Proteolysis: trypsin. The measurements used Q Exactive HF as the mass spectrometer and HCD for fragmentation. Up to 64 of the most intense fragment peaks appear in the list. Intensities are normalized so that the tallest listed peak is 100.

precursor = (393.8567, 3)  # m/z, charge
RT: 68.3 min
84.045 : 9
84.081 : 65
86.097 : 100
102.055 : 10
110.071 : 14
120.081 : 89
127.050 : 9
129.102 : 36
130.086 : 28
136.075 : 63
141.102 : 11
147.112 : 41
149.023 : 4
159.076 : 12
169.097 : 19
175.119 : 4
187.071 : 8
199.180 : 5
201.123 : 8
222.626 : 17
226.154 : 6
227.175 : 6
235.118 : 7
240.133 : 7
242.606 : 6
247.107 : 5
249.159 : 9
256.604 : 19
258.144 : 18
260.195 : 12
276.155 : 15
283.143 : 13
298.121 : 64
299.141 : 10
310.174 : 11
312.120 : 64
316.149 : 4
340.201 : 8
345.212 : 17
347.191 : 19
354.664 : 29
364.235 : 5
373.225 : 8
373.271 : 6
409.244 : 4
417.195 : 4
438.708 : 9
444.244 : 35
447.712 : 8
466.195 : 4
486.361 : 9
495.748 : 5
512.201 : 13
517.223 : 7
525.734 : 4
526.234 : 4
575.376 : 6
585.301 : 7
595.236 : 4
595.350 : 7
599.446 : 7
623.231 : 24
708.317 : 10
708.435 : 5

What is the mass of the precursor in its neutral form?
M = (m/z − 1.00728) × 3 = 1178.548 Da.

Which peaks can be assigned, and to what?
147.11 = y1 +K | 276.16 = y2 +E | 526.23 = y9++ | 444.24 = b4 | 222.63 = b4++ | 258.14 = b5++ +A | 517.22 = b9++ | 129.10 = y1-H2O | 130.09 = y1-NH3 | 316.15 = DIS internal | 84.05 = Imm-E-H2O | 84.08 = Imm-K-NH3 | 86.10 = Imm-L/I | 102.06 = Imm-E

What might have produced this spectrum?
KDISAMEEEK (90%)